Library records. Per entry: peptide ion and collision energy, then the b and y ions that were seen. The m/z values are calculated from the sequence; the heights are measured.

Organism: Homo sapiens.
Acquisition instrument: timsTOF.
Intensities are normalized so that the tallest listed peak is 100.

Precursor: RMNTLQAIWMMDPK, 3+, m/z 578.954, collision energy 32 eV
BEGIN PEAKS
[244.166,63] y2;
[308.665,86] b5 2+;
[402.192,51] b3;
[408.213,82] b7 2+;
[503.239,68] b4;
[557.795,83] b9 2+;
[616.324,100] b5;
[621.273,69] y5;
[744.382,51] b6;
[807.353,32] y6;
[815.419,57] b7;
[920.437,61] y7;
[928.503,54] b8;
[991.474,89] y8
END PEAKS

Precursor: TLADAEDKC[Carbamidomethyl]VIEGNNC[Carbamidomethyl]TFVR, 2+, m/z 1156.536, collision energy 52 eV
BEGIN PEAKS
[401.203,38] b4;
[601.283,45] b6;
[682.334,34] y5;
[716.310,60] b7;
[844.405,8] b8;
[967.441,8] y8;
[1096.484,100] y9;
[1103.504,40] b10;
[1209.568,30] y10;
[1216.588,14] b11;
[1468.667,44] y12
END PEAKS

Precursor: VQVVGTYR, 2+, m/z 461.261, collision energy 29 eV
BEGIN PEAKS
[228.134,17] b2;
[327.203,13] b3;
[338.182,12] y2;
[439.230,11] y3;
[483.293,11] b5;
[496.251,51] y4;
[595.320,69] y5;
[694.388,100] y6;
[822.447,24] y7
END PEAKS

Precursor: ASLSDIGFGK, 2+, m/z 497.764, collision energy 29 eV
BEGIN PEAKS
[204.134,23] y2;
[272.160,17] b3;
[474.219,20] b5;
[521.308,27] y5;
[587.304,14] b6;
[636.335,19] y6;
[723.367,100] y7;
[836.451,13] y8
END PEAKS